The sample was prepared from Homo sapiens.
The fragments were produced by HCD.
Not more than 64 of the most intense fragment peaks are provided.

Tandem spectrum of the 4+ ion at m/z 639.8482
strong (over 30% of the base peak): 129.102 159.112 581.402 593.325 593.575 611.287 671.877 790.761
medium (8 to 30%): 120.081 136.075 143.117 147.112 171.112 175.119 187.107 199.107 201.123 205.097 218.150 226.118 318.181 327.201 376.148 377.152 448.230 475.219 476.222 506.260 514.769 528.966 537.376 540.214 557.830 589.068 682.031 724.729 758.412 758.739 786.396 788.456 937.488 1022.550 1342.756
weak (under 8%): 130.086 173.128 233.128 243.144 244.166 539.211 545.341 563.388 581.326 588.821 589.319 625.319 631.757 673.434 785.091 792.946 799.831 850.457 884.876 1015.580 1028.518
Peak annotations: y1 +R = 175.12, y4 +LKE = 545.34, y5 +K = 673.43, y6 +D = 788.46, y8 +NL = 1015.58, y9^2+ +V = 557.83, y11 +PM = 1342.76, y11^2+ = 671.88, y13^2+ +NK = 792.95, y13^3+ = 528.97, y14^2+ +D = 850.46, y16^2+ +SS = 937.49, y18^2+ +GL = 1022.55, y18^3+ = 682.03, y19^3+ +K = 724.73, y20^3+ +T = 758.41, y21^3+ +P = 790.76, y21^4+ = 593.33, b2 +SV = 187.11, a2 = 159.11, int PTK = 327.20, y21^4+ isotope = 593.58
Best hit: SVPTKGLSSDNKPMVNLDKLKER (0.99)
Elemental formula: C109H190N32O36S; Intensity explained: 49%; Protein: SAP domain-containing ribonucleoprotein (SARNP, P82979); Precursor neutral mass: 2555.364 Da